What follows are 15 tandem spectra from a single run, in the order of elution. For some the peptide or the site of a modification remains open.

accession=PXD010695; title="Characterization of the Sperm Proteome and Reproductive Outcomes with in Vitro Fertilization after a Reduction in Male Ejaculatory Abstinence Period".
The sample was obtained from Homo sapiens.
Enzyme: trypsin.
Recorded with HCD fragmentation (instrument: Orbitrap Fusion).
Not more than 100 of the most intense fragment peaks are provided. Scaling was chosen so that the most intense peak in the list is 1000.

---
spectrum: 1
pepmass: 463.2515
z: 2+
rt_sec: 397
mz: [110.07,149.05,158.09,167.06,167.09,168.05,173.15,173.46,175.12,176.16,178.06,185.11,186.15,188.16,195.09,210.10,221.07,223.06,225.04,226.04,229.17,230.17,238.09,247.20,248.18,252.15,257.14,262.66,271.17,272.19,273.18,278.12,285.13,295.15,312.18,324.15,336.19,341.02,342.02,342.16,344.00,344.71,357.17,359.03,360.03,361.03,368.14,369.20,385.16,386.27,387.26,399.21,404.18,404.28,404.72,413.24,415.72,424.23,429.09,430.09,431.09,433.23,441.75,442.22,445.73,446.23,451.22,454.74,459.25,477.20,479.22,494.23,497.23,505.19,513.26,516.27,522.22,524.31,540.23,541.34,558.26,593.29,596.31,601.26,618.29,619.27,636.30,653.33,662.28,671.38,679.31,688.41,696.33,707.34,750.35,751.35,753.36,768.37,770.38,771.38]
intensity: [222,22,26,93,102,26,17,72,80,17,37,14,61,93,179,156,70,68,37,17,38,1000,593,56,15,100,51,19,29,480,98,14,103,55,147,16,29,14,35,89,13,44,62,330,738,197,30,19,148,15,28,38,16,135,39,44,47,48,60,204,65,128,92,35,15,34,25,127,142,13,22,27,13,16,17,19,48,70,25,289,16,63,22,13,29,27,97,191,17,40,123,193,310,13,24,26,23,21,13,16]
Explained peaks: no ion series assigned
Candidate: no reliable match

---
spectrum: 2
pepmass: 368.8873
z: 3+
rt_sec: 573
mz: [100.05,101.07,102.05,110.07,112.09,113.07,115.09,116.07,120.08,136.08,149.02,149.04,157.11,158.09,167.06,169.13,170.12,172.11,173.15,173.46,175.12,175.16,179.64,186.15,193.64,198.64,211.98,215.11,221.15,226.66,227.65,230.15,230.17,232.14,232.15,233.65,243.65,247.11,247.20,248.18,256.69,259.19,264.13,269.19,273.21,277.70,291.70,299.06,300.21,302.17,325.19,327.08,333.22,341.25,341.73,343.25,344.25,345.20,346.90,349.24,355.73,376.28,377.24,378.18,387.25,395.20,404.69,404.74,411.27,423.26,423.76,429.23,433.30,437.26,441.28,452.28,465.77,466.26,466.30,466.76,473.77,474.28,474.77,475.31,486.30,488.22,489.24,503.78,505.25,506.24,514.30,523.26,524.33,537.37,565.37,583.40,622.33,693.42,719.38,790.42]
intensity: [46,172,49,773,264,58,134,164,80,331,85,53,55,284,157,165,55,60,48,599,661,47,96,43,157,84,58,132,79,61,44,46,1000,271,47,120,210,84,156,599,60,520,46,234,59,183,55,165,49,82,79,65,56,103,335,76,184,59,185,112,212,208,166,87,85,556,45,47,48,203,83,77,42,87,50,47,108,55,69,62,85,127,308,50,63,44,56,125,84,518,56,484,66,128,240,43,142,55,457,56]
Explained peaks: no ion series assigned
Candidate: no peptide assigned

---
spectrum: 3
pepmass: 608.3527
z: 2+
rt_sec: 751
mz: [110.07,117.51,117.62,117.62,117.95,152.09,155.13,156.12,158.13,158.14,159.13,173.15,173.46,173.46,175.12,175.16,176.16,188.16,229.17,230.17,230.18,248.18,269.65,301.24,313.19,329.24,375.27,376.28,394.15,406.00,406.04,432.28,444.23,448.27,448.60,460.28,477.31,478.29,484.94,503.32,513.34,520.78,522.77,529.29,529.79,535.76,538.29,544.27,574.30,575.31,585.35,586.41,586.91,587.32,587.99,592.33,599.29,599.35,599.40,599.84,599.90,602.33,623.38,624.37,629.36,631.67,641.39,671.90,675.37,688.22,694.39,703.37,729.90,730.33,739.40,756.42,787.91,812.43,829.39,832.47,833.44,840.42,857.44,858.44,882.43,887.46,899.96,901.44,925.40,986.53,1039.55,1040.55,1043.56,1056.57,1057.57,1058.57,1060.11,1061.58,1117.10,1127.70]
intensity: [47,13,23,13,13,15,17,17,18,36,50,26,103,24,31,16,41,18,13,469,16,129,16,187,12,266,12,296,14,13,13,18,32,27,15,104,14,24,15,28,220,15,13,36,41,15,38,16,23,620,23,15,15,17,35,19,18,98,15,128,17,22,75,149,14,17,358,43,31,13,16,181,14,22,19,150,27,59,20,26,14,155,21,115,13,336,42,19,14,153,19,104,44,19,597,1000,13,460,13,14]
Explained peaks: no ion series assigned
Candidate: unknown

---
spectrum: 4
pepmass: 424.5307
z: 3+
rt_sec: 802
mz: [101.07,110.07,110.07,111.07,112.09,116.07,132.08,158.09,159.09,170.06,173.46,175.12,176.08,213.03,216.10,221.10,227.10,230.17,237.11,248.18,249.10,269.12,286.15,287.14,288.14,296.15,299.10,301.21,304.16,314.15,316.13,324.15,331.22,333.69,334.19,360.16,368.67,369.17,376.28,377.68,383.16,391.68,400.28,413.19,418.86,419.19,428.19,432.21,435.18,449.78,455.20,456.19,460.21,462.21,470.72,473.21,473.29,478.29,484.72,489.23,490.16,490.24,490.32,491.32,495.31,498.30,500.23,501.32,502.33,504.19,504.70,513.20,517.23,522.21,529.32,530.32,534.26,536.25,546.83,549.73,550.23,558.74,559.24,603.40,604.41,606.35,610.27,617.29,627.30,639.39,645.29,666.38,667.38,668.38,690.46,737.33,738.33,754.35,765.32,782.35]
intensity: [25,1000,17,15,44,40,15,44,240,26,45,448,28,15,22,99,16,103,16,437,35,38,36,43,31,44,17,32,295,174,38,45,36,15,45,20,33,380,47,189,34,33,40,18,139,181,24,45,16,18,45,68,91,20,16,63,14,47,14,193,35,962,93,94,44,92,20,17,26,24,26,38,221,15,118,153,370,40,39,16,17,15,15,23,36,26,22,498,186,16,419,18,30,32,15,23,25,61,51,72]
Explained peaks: no ion series assigned
Candidate: no reliable match

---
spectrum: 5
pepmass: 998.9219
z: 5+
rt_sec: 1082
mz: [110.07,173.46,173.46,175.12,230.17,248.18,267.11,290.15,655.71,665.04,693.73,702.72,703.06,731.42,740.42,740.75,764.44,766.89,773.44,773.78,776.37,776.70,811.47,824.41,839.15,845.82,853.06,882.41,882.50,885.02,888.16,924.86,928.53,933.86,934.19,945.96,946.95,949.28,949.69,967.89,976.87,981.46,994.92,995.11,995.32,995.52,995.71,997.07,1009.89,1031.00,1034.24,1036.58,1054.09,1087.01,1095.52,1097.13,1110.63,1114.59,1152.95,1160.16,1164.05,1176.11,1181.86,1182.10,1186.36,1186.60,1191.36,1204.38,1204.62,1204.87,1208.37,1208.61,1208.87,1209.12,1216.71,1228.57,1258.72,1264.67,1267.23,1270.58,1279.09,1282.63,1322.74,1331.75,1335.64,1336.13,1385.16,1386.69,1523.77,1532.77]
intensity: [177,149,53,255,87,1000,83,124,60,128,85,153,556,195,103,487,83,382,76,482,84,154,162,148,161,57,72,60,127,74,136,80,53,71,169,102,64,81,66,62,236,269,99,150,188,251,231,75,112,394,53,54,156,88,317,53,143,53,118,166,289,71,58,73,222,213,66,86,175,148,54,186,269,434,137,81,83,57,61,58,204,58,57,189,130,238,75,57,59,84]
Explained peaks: no ion series assigned
Candidate: not identified

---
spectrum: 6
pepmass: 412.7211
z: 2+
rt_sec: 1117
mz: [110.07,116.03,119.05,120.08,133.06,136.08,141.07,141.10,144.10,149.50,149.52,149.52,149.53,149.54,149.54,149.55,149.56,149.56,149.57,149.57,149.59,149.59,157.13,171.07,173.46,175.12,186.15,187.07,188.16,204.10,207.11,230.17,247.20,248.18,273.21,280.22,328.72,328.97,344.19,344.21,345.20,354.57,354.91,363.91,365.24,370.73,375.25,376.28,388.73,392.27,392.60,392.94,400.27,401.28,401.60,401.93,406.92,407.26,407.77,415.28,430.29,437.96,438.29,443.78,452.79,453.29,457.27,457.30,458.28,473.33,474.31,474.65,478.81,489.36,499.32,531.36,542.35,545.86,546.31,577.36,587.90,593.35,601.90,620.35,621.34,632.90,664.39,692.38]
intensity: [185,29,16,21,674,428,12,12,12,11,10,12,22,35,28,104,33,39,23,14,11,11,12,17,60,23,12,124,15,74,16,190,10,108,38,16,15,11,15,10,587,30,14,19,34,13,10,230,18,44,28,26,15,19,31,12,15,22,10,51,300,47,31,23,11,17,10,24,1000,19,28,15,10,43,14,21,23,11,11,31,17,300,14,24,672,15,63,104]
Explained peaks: no ion series assigned
Candidate: no reliable match

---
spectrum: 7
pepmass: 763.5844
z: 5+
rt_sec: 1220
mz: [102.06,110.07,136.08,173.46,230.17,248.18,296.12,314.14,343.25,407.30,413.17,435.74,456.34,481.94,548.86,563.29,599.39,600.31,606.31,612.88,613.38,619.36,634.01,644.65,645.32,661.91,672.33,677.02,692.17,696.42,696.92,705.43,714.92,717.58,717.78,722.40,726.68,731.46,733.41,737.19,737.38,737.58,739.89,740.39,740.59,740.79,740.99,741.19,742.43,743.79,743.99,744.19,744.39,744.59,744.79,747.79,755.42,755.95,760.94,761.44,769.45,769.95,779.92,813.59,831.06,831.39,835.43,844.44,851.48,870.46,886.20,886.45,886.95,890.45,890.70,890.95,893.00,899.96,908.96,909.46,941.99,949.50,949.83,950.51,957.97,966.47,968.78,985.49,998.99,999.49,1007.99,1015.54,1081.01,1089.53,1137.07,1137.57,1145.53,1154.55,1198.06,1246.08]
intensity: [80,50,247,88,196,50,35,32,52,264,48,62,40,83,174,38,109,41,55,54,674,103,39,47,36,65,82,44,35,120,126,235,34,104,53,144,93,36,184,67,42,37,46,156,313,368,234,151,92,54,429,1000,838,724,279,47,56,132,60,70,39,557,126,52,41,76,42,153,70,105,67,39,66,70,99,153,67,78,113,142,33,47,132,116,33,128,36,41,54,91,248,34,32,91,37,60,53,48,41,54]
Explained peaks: no ion series assigned
Candidate: none found

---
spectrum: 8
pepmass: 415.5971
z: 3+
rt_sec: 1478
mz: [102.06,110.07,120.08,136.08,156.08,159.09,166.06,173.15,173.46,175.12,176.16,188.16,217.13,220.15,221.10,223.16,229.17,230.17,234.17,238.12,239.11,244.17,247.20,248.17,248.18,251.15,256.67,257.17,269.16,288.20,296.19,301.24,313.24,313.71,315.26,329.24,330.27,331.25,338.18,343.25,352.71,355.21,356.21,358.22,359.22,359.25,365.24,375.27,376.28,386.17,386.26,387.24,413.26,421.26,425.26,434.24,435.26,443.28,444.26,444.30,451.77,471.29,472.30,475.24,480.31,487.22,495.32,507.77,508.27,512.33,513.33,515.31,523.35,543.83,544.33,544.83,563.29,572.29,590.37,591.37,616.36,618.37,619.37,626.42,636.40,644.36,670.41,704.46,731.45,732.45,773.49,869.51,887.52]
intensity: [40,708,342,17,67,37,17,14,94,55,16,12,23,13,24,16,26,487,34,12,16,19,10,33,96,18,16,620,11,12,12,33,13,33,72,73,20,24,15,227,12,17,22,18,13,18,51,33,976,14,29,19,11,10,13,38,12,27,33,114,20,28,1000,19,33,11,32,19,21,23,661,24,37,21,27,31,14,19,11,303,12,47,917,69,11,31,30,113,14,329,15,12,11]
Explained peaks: no ion series assigned
Candidate: no peptide assigned

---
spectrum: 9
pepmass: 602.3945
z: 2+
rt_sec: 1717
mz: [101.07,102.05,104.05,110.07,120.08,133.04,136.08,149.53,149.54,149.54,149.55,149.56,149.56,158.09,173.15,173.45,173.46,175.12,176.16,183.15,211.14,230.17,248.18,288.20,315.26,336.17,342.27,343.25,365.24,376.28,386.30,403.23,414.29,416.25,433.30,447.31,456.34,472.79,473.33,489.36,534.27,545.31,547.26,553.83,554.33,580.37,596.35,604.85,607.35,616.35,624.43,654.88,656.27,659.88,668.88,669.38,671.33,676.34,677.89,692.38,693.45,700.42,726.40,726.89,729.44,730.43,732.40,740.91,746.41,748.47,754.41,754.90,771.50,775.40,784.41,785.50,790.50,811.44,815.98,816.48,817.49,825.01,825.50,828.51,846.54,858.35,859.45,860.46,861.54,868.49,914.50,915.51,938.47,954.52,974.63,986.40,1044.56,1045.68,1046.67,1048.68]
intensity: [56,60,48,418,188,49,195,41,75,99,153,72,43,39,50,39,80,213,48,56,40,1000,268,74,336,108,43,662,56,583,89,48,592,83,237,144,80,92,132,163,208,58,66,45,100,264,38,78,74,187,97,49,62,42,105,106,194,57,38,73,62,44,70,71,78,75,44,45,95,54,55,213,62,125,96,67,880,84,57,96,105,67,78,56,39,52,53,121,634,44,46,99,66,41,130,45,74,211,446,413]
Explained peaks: 376.28 (y1), 433.30 (y2), 580.37 (y3), 693.45 (y4), 790.50 (y5), 861.54 (y6), 343.25 (b1), 414.29 (b2), 624.43 (b4), 771.50 (b5), 828.51 (b6), 315.26 (a1), 386.30 (a2), 120.08 (imm(F)), 230.17 (whole tag)
Candidate: (tmt)-IAPIFGK(tmt)
Conf.: fairly high, 85%
Modified residues: a TMT 6/10/11-plex tag on the N-terminus and a TMT 6/10/11-plex tag on K7; Error: -4.0 ppm

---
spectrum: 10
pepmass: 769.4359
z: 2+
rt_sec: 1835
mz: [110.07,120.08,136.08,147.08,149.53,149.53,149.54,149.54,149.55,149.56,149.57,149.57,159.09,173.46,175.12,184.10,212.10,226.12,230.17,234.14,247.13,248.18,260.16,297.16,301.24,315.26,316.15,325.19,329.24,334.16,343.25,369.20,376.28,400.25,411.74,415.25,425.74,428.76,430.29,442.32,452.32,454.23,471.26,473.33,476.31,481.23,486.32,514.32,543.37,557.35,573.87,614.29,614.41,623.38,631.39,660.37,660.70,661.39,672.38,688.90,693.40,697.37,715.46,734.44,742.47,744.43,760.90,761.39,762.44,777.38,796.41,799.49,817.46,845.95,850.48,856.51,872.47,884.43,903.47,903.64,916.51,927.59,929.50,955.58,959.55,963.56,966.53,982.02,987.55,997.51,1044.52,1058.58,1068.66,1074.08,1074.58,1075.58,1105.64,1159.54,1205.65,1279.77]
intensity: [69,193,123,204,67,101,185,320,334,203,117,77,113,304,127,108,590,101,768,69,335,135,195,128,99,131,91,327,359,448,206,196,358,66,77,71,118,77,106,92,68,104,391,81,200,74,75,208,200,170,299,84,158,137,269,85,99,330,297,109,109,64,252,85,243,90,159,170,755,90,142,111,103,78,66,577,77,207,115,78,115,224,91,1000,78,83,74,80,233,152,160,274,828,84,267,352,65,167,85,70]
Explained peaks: no ion series assigned
Candidate: no peptide assigned

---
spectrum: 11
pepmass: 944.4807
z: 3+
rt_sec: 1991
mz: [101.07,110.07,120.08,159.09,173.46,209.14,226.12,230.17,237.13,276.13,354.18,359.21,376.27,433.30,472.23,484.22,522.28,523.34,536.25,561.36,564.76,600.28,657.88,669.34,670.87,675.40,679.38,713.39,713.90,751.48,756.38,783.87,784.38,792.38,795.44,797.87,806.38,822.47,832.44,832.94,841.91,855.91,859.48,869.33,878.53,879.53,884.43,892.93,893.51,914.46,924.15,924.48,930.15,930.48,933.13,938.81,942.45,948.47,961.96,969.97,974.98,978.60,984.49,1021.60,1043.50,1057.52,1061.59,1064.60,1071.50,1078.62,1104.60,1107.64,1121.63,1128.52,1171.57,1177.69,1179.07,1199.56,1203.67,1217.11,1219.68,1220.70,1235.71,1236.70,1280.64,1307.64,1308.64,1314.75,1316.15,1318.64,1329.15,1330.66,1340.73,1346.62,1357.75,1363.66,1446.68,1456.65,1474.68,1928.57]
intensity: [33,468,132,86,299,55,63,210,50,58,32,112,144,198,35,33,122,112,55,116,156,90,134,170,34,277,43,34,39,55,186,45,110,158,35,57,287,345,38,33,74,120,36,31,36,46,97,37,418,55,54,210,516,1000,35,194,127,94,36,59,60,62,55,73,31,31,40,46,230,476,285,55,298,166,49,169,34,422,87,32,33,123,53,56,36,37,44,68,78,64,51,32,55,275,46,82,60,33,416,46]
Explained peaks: no ion series assigned
Candidate: not identified

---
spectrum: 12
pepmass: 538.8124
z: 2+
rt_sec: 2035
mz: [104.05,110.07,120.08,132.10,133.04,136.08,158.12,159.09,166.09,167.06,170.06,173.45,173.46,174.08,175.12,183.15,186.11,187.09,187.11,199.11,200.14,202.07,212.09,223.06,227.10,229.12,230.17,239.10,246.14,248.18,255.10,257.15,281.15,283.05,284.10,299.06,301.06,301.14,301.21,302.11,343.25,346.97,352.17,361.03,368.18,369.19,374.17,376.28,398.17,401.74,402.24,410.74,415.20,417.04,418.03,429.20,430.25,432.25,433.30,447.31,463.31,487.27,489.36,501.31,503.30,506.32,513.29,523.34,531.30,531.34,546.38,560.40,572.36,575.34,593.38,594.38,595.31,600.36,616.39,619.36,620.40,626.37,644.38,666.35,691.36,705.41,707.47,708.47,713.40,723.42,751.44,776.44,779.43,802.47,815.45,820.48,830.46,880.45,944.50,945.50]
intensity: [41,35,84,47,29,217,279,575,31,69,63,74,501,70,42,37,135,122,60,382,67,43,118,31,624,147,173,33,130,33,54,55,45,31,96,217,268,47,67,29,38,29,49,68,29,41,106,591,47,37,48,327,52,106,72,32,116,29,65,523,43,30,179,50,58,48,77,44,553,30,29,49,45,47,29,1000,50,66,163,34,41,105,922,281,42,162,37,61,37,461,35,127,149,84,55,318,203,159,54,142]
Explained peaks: no ion series assigned
Candidate: not identified

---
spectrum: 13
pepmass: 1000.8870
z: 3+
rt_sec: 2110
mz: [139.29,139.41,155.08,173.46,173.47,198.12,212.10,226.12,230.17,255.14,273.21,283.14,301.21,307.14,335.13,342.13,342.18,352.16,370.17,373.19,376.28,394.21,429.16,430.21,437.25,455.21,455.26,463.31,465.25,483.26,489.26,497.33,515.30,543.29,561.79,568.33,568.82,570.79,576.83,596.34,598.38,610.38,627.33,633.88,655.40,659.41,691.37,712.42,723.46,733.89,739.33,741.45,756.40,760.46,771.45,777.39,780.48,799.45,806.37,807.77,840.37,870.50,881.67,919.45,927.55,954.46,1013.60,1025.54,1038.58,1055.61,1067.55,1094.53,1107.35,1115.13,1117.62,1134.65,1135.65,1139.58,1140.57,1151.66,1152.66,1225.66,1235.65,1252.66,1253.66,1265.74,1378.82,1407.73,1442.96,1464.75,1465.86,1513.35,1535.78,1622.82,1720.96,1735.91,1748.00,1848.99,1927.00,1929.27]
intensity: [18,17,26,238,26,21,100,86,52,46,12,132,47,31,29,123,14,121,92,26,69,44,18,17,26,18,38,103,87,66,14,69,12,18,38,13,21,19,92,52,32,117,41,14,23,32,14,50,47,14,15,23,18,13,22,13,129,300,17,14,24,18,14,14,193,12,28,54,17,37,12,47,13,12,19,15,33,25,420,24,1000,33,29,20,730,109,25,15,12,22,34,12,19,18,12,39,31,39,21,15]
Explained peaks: no ion series assigned
Candidate: unknown

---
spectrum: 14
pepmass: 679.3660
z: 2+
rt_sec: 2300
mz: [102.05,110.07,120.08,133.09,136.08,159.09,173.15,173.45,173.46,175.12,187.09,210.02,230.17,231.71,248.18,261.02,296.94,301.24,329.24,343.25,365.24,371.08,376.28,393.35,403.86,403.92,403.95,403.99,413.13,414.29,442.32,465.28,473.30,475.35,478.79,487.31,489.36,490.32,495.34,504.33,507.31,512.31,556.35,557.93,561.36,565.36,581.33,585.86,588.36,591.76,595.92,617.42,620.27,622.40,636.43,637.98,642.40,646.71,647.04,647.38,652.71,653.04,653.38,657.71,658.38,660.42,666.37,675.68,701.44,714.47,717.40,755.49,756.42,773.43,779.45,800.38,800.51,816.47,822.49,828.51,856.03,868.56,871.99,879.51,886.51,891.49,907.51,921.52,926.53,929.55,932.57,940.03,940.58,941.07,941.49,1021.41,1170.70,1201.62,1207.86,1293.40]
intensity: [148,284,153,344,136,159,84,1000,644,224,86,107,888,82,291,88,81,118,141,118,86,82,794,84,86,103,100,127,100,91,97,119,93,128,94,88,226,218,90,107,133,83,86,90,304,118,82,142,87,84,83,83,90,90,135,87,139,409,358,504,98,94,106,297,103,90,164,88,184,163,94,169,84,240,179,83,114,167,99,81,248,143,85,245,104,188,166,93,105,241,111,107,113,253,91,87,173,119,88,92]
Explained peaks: no ion series assigned
Candidate: none found

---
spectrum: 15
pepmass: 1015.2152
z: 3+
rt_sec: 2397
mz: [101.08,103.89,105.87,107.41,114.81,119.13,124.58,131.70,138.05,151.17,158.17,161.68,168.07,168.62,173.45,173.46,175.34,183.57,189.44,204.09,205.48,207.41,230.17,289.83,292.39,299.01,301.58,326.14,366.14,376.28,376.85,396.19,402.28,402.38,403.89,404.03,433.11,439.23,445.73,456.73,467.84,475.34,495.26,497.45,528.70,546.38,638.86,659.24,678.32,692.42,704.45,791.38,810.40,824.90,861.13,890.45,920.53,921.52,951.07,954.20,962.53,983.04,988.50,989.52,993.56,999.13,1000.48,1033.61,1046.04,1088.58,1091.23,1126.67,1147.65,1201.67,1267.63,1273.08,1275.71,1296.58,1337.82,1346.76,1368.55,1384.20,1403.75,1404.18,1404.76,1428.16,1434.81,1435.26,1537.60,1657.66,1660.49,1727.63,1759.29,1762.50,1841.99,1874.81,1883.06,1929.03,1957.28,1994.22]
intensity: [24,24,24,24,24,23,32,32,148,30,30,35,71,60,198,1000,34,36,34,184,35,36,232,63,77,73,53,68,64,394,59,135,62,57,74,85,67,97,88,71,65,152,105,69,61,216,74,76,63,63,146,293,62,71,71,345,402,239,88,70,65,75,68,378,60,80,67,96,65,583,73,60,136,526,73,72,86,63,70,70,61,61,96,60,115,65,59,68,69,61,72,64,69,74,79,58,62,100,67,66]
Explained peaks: no ion series assigned
Candidate: none found